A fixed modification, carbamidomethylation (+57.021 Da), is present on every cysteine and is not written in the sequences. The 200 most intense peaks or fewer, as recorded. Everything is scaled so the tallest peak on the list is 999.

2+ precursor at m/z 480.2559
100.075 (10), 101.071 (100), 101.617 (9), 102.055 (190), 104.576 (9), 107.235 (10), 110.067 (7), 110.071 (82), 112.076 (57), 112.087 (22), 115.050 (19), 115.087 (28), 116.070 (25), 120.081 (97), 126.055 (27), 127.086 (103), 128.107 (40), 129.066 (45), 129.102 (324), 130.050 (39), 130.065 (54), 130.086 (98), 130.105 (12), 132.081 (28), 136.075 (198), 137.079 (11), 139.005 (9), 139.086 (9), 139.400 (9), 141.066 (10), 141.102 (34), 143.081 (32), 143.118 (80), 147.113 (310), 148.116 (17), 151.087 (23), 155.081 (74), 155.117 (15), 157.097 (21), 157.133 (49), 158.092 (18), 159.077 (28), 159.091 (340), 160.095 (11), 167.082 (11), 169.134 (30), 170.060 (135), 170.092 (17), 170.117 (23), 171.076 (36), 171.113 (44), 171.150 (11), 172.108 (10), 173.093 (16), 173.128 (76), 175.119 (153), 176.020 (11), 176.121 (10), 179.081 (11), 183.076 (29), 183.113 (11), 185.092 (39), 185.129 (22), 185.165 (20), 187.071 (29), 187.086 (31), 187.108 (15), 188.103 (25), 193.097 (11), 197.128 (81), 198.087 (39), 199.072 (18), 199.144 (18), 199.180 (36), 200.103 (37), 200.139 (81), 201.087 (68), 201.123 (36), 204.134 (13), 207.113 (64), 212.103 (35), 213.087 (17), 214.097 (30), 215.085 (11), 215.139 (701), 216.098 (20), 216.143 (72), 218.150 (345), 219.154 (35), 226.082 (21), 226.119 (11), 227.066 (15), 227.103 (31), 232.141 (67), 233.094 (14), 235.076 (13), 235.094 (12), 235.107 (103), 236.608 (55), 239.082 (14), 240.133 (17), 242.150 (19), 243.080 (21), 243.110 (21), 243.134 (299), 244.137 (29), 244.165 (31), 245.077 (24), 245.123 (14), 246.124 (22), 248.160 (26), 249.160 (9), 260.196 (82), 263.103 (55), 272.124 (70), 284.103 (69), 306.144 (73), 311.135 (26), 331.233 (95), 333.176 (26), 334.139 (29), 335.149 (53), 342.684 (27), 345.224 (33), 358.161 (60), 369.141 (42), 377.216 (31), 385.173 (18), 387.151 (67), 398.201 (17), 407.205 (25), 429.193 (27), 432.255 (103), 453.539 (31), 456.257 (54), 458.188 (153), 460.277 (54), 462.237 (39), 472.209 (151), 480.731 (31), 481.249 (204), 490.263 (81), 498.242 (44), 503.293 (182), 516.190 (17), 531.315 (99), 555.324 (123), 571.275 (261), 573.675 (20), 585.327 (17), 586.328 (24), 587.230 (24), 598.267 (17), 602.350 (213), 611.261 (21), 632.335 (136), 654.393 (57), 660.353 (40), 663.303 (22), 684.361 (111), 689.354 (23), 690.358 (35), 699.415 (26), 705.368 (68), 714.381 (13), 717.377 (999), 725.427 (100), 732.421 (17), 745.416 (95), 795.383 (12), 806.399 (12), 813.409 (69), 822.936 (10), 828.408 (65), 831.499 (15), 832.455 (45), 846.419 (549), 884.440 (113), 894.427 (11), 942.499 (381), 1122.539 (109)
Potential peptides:
  LEDAAEALK 99%
PTMs: none; Molecular formula: C41H70N10O16; Theoretical neutral mass: 958.4971 Da; Precursor error: +0.1 ppm; Share of listed intensity explained: 37%; Bonds covered: 8 of 8; Residues whose order the peaks leave open: none
Peaks accounted for:
mz,ion
102.055,Imm-E
129.102,y1-H2O
130.086,y1-NH3
147.113,y1
148.116,y1 M+1
215.139,a2
216.143,a2 M+1
243.134,b2
244.137,b2 M+1
260.196,y2
272.124,internal-AAE
331.233,y3
358.161,b3
387.151,internal-EDAA
429.193,b4
460.277,y4
531.315,y5
585.327,y6-NH3
602.350,y6
611.261,b6-H2O
717.377,y7
795.383,b8-H2O
828.408,y8-H2O
846.419,y8

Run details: Material from Nicotiana benthamiana was analysed. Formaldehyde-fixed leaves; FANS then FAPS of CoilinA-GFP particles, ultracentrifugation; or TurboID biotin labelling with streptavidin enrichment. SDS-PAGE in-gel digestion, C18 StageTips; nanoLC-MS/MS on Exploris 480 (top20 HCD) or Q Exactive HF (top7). Recorded for this sample: material: leaf nuclear fractions and isolated Cajal bodies; extract: fluorescence-activated sorted nuclei and particles, crosslink reversed; method: label-free, Orbitrap Exploris 480, top20 HCD; pooled peak list. Proteins were subjected to digestion with trypsin. Note that fragments of known charge are reported as if singly charged.